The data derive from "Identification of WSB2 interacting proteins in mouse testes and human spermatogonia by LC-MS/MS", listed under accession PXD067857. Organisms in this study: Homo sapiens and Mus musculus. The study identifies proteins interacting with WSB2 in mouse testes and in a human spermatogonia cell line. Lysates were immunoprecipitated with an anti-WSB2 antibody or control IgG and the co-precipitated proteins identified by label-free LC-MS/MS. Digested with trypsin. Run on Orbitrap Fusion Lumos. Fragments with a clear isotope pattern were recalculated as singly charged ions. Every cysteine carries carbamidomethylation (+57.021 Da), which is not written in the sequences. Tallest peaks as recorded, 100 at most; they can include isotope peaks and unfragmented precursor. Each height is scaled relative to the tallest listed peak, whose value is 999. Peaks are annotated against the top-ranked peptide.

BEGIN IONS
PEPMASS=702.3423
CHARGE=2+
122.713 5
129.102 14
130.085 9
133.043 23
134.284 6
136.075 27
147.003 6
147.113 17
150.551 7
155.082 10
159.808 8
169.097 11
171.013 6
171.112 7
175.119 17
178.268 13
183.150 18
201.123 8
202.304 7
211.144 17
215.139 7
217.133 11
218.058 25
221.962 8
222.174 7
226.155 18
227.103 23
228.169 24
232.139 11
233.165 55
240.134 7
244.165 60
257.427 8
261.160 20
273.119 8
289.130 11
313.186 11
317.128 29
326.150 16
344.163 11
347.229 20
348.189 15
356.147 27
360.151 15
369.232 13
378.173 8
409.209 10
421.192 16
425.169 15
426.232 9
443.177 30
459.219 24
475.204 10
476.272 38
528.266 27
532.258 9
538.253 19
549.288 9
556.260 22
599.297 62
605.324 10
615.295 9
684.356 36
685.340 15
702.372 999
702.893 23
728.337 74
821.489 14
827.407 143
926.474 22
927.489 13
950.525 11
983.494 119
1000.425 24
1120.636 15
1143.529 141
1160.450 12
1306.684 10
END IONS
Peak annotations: 175.119 = y1, 232.139 = y2, 599.297 = y5, 728.337 = y6, 827.407 = y7, 926.474 = y8, 983.494 = y9, 1143.529 = y10, 261.160 = b2, 421.192 = b3, 378.173 = y3-NH3, 233.165 = a2, 218.058 = internal CG, 317.128 = internal CGV, 133.043 = imm(C(cam)), 136.075 = imm(Y)
Possible peptides: {"FLCGVVEGFYGR": 0.99}
Precursor mass error: -0.2 ppm | Cleavages seen: 8 of 11 | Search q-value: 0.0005 | Measured neutral mass: 1402.670 Da | Residues the ladder does not order: F1-L2, G8-Y10